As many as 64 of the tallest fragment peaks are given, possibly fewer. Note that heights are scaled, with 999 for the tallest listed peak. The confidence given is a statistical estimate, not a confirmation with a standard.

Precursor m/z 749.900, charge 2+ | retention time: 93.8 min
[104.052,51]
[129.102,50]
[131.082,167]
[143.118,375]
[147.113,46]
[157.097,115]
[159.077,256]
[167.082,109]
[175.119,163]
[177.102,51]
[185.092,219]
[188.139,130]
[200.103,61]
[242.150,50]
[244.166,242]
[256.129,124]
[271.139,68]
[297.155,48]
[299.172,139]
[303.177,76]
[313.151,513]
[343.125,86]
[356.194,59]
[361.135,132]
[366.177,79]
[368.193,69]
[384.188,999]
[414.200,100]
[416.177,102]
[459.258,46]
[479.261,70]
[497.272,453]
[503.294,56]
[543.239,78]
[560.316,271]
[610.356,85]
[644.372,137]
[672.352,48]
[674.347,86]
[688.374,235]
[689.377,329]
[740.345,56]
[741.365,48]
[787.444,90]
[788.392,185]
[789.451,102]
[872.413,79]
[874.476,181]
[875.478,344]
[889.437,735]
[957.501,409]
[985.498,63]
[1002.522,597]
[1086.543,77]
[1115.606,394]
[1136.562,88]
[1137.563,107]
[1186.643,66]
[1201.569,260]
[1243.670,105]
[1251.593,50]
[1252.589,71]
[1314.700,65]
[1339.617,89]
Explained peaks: 147.113 = y1 +K | 244.166 = y2 +P | 459.258 = y4 +SQ | 674.347 = y6 +TN | 788.392 = y7 +N | 889.437 = y8 +T | 1002.522 = y9 +I | 1115.606 = y10 +L | 1186.643 = y11 +A | 1243.670 = y12 +G | 1314.700 = y13 +A | 185.092 = b2 +(+42.01)-AA | 256.129 = b3 +A | 313.151 = b4 +G | 384.188 = b5 +A | 497.272 = b6 +L | 610.356 = b7 +I | 129.102 = y1-H2O | 872.413 = y8-NH3 | 985.498 = y9-NH3 | 167.082 = b2-H2O | 366.177 = b5-H2O | 479.261 = b6-H2O | 157.097 = a2 | 356.194 = a5 | 200.103 = internal AAG | 242.150 = internal GAL | 271.139 = internal AAGA
Best candidate: (+42.01)-AAAGALITNTNSQPK (confidence 80%)
Neutral mass: 1497.785 Da

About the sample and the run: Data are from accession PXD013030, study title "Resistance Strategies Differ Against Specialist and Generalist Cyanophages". Experimental condition: organism: Synechococcus; treatment: cyanophage infection. Peptides were produced with trypsin as the protease. Mass spectrometer: Q Exactive. Fragmentation method: HCD.